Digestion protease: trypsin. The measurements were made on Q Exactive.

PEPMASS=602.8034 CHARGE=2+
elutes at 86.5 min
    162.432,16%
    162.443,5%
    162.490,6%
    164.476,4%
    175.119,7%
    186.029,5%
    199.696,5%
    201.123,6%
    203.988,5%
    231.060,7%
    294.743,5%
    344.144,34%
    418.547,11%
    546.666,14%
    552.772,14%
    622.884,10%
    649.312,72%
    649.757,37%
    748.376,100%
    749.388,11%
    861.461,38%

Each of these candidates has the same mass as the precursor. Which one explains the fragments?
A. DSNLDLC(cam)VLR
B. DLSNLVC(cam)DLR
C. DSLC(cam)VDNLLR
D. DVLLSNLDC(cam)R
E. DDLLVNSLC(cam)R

E: DDLLVNSLC(cam)R. Ion types: b and y; matched: 1 for A, 1 for B, 1 for C, 1 for D and 6 for E.

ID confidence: 0.99
Peak annotations:
175.119: y1
649.312: y5
748.376: y6
861.461: y7
231.060: b2
344.144: b3
201.123: int SL